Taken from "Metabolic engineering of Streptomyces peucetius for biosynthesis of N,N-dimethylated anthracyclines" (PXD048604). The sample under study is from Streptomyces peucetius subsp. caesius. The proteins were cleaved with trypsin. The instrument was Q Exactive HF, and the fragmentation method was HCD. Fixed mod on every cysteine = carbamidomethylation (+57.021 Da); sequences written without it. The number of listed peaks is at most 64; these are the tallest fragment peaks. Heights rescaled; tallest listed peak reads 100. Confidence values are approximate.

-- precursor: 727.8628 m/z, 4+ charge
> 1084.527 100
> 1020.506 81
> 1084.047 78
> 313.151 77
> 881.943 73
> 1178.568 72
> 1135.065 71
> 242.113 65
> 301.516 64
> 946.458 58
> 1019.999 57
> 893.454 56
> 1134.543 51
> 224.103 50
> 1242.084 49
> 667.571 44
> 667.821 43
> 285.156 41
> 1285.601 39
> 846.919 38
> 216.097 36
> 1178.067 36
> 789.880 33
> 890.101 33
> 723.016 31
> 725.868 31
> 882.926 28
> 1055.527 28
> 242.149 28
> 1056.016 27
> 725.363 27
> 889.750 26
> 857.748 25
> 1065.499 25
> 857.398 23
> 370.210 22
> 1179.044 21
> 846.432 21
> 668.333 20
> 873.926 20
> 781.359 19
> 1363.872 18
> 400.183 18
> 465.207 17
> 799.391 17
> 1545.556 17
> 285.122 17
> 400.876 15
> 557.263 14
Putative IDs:
1. AAVPSGASTGAFEALELRDGDQNRYQGK (prob. 99%)
Mods: none | Formula: C123H194N38O44 | Theoretical neutral mass: 2907.4111 Da | Precursor error: +3.8 ppm | Matched intensity: 68% | Bond coverage: 15 of 27 | Taxon: Streptomyces peucetius | Precursor neutral mass: 2907.422 Da | Residues whose order the peaks leave open: A1-V3, G6-A7, L17-D19, G20-D21, Q22-K28
Matched peaks: 1020.506 [y17++ 13C], 1084.047 [y19++], 313.151 [int PSGA], 881.943 [y15++], 1178.568 [y21++ 13C], 242.113 [int PSG], 946.458 [y16++], 1019.999 [y17++], 893.454 [y7+], 1134.543 [y20++], 224.103 [int PSG-H2O], 1242.084 [y23++], 667.571 [y25++++], 667.821 [y25++++ 13C], 1285.601 [y24++], 216.097 [int SGA], 1178.067 [y21++], 789.880 [y13++], 723.016 [y19+++], 725.868 [y12++ 13C], 1055.527 [y18++], 242.149 [b3+], 725.363 [y12++], 889.750 [y25+++], 1065.499 [y9+], 857.398 [y24+++], 846.432 [y14++], 781.359 [y13-NH3++], 400.183 [int PSGAS], 799.391 [b10+]